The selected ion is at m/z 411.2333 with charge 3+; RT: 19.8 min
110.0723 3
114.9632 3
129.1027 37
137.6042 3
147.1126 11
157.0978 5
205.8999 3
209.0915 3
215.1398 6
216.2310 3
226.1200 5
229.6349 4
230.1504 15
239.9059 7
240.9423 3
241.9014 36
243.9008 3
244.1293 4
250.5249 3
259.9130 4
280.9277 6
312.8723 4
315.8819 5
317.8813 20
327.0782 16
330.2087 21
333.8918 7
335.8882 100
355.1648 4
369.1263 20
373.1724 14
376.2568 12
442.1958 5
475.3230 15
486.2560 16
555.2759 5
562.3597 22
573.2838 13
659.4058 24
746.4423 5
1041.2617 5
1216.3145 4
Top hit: DKEISPSVTKK
Probability: 90%
Other contenders: nothing close
Molecular formula: C53H94N14O19
Mass error: -3.2 ppm
Measured neutral mass: 1230.678 Da
Residues the ladder does not order: D1-K2, T9-K10
Peak identities:
110.0723 3 n/a
114.9632 3 n/a
129.1027 37 y1-H2O+
137.6042 3 n/a
147.1126 11 y1+
157.0978 5 n/a
205.8999 3 n/a
209.0915 3 n/a
215.1398 6 n/a
216.2310 3 n/a
226.1200 5 b2-H2O+
229.6349 4 n/a
230.1504 15 n/a
239.9059 7 n/a
240.9423 3 n/a
241.9014 36 n/a
243.9008 3 n/a
244.1293 4 b2+
250.5249 3 n/a
259.9130 4 n/a
280.9277 6 n/a
312.8723 4 n/a
315.8819 5 n/a
317.8813 20 n/a
327.0782 16 n/a
330.2087 21 y6++
333.8918 7 n/a
335.8882 100 n/a
355.1648 4 b3-H2O+
369.1263 20 n/a
373.1724 14 b3+
376.2568 12 y3+
442.1958 5 n/a
475.3230 15 y4+
486.2560 16 b4+
555.2759 5 b5-H2O+
562.3597 22 y5+
573.2838 13 b5+
659.4058 24 y6+
746.4423 5 y7+
1041.2617 5 n/a
1216.3145 4 n/a

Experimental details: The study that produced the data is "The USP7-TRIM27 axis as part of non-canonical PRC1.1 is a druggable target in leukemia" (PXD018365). The biological source of the sample is Homo sapiens. Digestion protease: trypsin. Data were collected with HCD fragmentation on Q Exactive.